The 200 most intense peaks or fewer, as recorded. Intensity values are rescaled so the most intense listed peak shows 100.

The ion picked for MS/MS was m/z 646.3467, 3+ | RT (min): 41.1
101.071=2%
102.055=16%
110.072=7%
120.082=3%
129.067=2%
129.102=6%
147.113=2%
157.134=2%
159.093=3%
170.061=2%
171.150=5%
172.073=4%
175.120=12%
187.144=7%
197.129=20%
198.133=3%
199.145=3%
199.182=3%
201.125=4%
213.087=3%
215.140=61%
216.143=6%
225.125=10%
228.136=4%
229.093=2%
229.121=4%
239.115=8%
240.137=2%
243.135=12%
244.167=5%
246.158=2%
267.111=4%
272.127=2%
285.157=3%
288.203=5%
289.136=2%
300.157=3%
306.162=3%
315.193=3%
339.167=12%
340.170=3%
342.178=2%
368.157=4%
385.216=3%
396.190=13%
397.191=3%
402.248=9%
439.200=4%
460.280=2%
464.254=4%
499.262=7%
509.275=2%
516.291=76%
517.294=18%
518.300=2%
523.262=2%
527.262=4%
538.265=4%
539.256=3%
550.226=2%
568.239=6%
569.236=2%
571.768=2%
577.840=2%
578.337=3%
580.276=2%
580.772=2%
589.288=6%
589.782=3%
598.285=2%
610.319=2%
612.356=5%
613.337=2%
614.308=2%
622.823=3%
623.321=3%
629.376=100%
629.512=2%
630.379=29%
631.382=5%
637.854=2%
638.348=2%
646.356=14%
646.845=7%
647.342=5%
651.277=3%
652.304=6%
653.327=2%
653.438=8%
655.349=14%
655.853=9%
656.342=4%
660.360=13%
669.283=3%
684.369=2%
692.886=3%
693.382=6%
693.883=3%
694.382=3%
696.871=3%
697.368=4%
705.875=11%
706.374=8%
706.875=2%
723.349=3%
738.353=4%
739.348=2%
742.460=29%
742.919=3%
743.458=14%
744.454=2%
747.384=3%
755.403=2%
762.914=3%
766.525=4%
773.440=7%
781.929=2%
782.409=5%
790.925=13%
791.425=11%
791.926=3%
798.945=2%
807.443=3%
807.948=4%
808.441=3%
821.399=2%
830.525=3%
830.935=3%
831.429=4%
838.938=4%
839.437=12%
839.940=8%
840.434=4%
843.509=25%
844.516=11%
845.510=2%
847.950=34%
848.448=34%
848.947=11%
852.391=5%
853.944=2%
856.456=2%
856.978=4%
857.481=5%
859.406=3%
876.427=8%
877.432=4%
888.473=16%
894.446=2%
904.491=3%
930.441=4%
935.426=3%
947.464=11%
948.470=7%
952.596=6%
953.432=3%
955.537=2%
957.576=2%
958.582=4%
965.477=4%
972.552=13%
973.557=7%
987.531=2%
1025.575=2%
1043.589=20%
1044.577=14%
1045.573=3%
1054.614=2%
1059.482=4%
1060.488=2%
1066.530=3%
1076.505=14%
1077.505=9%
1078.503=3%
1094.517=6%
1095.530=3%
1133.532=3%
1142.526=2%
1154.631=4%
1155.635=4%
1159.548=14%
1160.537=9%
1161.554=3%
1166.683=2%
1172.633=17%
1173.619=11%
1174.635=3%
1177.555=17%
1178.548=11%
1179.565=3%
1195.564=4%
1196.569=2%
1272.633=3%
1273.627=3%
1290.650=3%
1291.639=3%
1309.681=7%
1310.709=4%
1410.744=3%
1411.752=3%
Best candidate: ELNGLTHEAETLLNNIR - confident
Source protein: Chemotaxis protein CheA (cheA-3, Q72AC5) | Protein positions: 299-315 | Measured neutral mass: 1936.018 Da
Peak labels: {"102.055": "a1", "110.072": "Imm-H", "172.073": "internal NG", "175.120": "y1", "215.140": "a2", "216.143": "a2 iso1", "225.125": "b2-H2O", "228.136": "internal LN", "229.093": "internal NN", "239.115": "internal TH", "243.135": "b2", "267.111": "internal HE", "285.157": "internal LNG", "288.203": "y2", "315.193": "y5^2", "339.167": "b3-H2O", "340.170": "b3-H2O iso1", "342.178": "internal LNN", "368.157": "internal THE", "396.190": "b4-H2O", "397.191": "b4-H2O iso1", "402.248": "y3", "499.262": "y4-NH3", "509.275": "b5-H2O", "516.291": "y4", "517.294": "y4 iso1", "518.300": "y4 iso2", "598.285": "b11^2", "610.319": "b6-H2O", "612.356": "y5-NH3", "629.376": "y5", "630.379": "y5 iso1", "631.382": "y5 iso2", "655.349": "y11^2", "655.853": "y11^2 iso1", "696.871": "y12-H2O^2", "697.368": "y12-NH3^2", "705.875": "y12^2", "706.374": "y12^2 iso1", "706.875": "y12^2 iso2", "742.460": "y6", "743.458": "y6 iso1", "747.384": "b7-H2O", "781.929": "y14-H2O^2", "782.409": "y14-NH3^2", "790.925": "y14^2", "791.425": "y14^2 iso1", "791.926": "y14^2 iso2", "838.938": "y15-H2O^2", "839.437": "y15-NH3^2", "839.940": "y15-NH3^2 iso1", "840.434": "y15-NH3^2 iso2", "843.509": "y7", "844.516": "y7 iso1", "847.950": "y15^2", "848.448": "y15^2 iso1", "848.947": "y15^2 iso2", "876.427": "b8-H2O", "877.432": "b8-H2O iso1", "904.491": "y16^2", "947.464": "b9-H2O", "948.470": "b9-H2O iso1", "965.477": "b9", "972.552": "y8", "973.557": "y8 iso1", "1025.575": "y9-H2O", "1043.589": "y9", "1076.505": "b10-H2O", "1077.505": "b10-H2O iso1", "1078.503": "b10-H2O iso2", "1094.517": "b10", "1095.530": "b10 iso1", "1154.631": "y10-H2O", "1155.635": "y10-H2O iso1", "1172.633": "y10", "1177.555": "b11-H2O", "1195.564": "b11", "1196.569": "b11 iso1", "1290.650": "b12-H2O", "1309.681": "y11", "1410.744": "y12", "1411.752": "y12 iso1"}
Further peaks fit a co-eluting peptide: VKALVAALEGVDIAEAIEK [z=3] - y1 147.113, y4 460.280, b7 653.438, y6 660.360, b8 766.525, y7 773.440, y8 888.473, b12 1166.683

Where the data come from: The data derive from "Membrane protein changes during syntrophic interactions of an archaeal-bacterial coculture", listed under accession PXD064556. Species listed for the study: Nitratidesulfovibrio vulgaris str. Hildenborough and Methanococcus maripaludis S2. Experimental condition: material: whole cells; medium: CCMA medium, anaerobic, 37 °C; time: stationary phase. The peptides come from proteins digested with trypsin. MS2 spectra: HCD, acquired on Orbitrap Exploris 480.